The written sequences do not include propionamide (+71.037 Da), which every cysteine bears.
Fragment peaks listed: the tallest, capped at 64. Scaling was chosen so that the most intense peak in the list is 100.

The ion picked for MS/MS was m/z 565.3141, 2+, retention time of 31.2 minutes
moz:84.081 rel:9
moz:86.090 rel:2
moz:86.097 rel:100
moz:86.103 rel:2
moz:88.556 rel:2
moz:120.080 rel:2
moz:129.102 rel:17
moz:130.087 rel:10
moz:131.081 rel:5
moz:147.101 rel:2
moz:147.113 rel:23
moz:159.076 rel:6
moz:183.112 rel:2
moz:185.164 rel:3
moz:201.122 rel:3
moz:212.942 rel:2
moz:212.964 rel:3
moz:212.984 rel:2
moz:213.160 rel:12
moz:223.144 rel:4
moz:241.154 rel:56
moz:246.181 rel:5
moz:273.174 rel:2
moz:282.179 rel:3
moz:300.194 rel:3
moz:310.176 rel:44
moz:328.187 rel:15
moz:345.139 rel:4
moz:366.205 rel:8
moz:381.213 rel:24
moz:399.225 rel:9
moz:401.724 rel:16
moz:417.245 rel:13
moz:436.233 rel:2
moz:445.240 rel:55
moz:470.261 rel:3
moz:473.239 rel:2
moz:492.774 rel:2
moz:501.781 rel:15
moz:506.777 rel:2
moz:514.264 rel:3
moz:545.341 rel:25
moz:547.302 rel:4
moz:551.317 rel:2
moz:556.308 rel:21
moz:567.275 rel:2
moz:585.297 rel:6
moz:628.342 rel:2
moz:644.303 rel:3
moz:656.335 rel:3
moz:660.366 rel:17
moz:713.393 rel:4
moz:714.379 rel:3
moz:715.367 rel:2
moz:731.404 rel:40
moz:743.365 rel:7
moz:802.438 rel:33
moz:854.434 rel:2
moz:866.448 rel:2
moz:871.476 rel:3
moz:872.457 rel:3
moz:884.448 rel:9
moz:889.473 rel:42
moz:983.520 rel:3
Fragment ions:
* 147.113 = y1
* 246.181 = y2
* 417.245 = y4
* 545.341 = y5
* 273.174 = y5^2
* 660.366 = y6
* 731.404 = y7
* 366.205 = y7^2
* 802.438 = y8
* 401.724 = y8^2
* 889.473 = y9
* 445.240 = y9^2
* 501.781 = y10^2
* 241.154 = b2
* 328.187 = b3
* 399.225 = b4
* 470.261 = b5
* 884.448 = b9
* 983.520 = b10
* 129.102 = y1-H2O
* 130.087 = y1-NH3
* 714.379 = y7-NH3
* 436.233 = y9-H2O^2
* 492.774 = y10-H2O^2
* 223.144 = b2-H2O
* 310.176 = b3-H2O
* 381.213 = b4-H2O
* 567.275 = b6-H2O
* 213.160 = a2
* 300.194 = a3
* 556.308 = precursor-H2O^2
* 131.081 = int(SA-CO)
* 159.076 = int(SA)
* 183.112 = int(LS-H2O)
* 201.122 = int(LS)
* 345.139 = int(SAAD)
* 84.081 = imm K-NH3
* 86.097 = imm L/I
Best hit: [Formyl]-VLSAADKGNVK 85%
Modified residues: formylation on the N-terminus; Elemental formula: C48H84N14O17; Error: -0.2 ppm; Bonds covered: 9 of 10

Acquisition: Sampled organism(s): Bos taurus. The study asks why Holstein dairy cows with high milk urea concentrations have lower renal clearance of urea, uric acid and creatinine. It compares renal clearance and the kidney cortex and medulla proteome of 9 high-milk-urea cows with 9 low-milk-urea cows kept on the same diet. Sample conditions: strain: German Holstein; material: kidney cortex and medulla; medium: total mixed ration, 15% crude protein. Proteins were subjected to digestion with trypsin. The instrument used was Q Exactive HF.